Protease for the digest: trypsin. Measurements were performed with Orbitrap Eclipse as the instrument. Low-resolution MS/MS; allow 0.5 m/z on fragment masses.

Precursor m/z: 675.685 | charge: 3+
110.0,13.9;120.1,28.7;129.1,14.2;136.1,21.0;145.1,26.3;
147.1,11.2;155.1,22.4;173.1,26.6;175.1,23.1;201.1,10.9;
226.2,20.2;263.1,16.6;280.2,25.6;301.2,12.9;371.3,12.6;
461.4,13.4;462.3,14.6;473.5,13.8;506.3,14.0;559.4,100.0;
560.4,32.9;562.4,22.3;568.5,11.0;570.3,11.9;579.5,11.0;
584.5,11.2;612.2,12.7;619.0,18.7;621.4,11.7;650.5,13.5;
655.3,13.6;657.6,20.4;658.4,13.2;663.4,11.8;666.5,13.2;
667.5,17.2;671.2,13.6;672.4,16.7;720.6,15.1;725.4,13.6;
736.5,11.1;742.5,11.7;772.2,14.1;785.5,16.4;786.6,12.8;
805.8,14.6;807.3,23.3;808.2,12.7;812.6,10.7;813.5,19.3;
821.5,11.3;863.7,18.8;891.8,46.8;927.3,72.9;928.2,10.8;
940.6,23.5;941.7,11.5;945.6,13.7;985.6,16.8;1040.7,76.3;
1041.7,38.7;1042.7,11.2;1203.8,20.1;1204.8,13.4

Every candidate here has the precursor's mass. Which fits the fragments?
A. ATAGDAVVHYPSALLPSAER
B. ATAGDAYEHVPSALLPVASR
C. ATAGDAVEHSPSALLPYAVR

Final answer: A, ATAGDAVVHYPSALLPSAER.

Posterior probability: 99%
Annotated peaks:
Imm-H: 110.0
Imm-Y: 136.1
a2: 145.1
b2-H2O: 155.1
b2: 173.1
y1: 175.1
b3-H2O: 226.2
y5²⁺: 280.2
b4: 301.2
y4: 462.3
y5: 559.4
y5 13C: 560.4
b8-H2O: 667.5
y12²⁺: 671.2
y6: 672.4
y13²⁺: 720.6
y7: 785.5
y15²⁺: 805.8
y17²⁺: 891.8
y18²⁺: 927.3
b10: 985.6
y10: 1040.7
y10 13C: 1041.7
y11: 1203.8
y11 13C: 1204.8